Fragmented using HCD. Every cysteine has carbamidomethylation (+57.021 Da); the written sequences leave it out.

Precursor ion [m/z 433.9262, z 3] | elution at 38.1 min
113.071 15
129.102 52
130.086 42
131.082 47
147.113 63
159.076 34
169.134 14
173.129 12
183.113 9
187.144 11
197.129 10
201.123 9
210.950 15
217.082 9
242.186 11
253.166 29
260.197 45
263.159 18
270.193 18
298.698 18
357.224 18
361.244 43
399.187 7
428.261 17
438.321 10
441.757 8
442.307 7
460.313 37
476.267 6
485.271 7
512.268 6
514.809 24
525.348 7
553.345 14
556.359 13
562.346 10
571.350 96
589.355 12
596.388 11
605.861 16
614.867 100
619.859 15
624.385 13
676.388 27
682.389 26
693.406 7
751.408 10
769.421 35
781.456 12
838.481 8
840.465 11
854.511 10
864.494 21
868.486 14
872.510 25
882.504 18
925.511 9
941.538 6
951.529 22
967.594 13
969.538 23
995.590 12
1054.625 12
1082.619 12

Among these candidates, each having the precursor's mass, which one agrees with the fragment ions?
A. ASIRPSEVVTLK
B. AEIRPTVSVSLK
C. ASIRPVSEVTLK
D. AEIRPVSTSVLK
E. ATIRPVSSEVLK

Answer: C
Matched b and y ions per candidate: 12 for A, 3 for B, 15 for C, 3 for D and 3 for E.

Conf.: 0.99
Peak assignments:
129.10: y1-H2O
130.09: y1-NH3
131.08: a2
147.11: y1
159.08: b2
169.13: int. PV-CO
173.13: int. SI-CO
183.11: int. SI-H2O
197.13: int. PV
201.12: int. SI
217.08: int. SE
242.19: y2-H2O
260.20: y2
263.16: b5^2
270.19: int. IR
357.22: int. SIR
361.24: y3
428.26: b4
442.31: y4-H2O
460.31: y4
512.27: int. PVSEV
514.81: y9^2
562.35: y10-H2O^2
571.35: y10^2
589.36: y5
596.39: a6
605.86: y11-H2O^2
614.87: y11^2
624.39: b6
676.39: y6
693.41: b7-H2O
840.47: b8
872.51: y8